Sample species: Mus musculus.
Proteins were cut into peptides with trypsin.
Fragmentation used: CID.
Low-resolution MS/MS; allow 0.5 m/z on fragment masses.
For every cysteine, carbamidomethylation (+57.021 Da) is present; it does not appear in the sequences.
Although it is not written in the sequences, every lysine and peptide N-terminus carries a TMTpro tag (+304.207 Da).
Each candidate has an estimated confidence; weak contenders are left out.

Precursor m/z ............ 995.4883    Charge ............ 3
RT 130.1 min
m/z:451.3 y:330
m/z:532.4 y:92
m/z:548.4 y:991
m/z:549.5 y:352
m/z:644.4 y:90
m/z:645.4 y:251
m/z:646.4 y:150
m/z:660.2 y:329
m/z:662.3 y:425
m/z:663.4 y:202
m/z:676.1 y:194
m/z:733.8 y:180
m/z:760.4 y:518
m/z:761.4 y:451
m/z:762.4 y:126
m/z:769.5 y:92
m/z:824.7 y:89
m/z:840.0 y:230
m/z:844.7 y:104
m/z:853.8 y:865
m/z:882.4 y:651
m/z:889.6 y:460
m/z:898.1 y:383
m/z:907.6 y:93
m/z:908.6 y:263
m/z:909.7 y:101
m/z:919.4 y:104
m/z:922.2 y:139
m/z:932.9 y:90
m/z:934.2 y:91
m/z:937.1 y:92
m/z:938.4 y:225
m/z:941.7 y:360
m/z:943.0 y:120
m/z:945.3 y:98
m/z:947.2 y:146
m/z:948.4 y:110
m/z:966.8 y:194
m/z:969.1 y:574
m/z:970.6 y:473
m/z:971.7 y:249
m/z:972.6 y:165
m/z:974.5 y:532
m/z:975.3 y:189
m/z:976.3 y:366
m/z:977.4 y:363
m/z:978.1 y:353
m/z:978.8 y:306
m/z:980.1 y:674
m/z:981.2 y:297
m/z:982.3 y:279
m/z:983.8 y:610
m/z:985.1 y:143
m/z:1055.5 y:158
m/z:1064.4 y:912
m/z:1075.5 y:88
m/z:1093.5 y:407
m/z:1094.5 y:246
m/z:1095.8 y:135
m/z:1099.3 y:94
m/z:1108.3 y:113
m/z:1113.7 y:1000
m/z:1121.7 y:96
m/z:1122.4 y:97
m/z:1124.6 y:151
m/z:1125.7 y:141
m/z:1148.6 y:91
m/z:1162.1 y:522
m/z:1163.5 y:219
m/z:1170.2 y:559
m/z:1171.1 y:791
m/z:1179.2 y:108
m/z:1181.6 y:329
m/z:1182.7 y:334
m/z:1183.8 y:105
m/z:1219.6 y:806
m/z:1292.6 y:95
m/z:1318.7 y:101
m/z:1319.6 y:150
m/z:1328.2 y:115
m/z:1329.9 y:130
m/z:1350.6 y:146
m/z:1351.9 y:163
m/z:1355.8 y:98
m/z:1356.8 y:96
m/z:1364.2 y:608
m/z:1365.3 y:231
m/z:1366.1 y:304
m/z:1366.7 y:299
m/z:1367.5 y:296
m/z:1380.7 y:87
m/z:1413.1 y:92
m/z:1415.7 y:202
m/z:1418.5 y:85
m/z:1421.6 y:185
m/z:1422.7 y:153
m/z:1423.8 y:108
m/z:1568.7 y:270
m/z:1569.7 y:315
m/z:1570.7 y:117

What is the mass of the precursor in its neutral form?
It is 2983.443 Da, since (m/z − 1.00728) × 3 gives that value.

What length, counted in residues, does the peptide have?
Residue count: 20.

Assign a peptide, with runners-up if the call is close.
NLIDSMDQEAFHGFS[+79.9663]FVNPK [0.99]

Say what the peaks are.
y1: 451.3
b2: 532.4
y2: 548.4
y2+i: 549.5
y3-18: 644.4
b3: 645.4
y3: 662.3
y3+i: 663.4
b4: 760.4
y4: 761.4
y4+i: 762.4
b12^2: 853.8
y12^2 or b13^2: 882.4
y5: 908.6
y5+i: 909.7
y6: 1075.5
b7: 1093.5
b7+i: 1094.5
y17-98^2: 1121.7
y7-98: 1124.6
b17^2: 1162.1
b18-98^2 or y17^2: 1170.2
y8-98: 1181.6
y9-98: 1318.7
b9: 1350.6
b10: 1421.6
b10+i: 1422.7
b11: 1568.7
b11+i: 1569.7